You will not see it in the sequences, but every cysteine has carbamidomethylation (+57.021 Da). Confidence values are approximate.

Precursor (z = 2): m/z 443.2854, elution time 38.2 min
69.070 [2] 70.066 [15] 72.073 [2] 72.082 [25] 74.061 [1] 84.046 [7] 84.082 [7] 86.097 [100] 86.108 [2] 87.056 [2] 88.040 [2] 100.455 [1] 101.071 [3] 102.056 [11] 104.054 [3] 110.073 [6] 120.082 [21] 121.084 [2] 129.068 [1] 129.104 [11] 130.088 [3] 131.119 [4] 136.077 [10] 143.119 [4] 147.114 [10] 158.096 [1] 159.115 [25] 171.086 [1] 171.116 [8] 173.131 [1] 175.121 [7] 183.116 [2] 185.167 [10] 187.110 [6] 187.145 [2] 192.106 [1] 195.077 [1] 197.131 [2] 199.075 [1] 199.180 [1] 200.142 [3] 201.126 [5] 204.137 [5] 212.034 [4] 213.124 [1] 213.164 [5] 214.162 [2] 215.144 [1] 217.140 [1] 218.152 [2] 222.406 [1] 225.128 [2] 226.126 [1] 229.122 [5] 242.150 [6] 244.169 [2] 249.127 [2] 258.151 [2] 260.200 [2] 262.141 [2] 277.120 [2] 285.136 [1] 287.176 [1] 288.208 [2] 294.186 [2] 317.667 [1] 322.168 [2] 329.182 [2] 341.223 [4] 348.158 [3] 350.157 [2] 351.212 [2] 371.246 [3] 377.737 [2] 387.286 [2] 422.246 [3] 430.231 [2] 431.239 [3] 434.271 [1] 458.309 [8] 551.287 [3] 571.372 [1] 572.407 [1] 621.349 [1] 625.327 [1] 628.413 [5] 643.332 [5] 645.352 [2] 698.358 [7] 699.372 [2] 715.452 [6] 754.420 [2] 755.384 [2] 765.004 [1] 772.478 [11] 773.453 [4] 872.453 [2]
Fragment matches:
y1: 175.121
y2: 288.208
y4: 458.309
y6: 628.413
y7: 715.452
y8: 772.478
b2: 171.116
b3: 258.151
y1-NH3: 158.096
y8-H2O^2: 377.737
a2: 143.119
p-H2O^2: 434.271
internal GLA: 242.150
internal SGLA: 329.182
internal GLAV: 341.223
immonium V: 72.082
immonium L/I: 86.097
Suggested sequence: LGSGLAVLR 75% / none of these 25%

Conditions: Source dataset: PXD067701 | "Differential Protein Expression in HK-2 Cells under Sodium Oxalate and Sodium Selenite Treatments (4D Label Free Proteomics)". The sample is from Homo sapiens. Recorded for this sample: strain: HK-2; material: cells. Protease: trypsin. The measurements used Q Exactive as the mass spectrometer and HCD for fragmentation.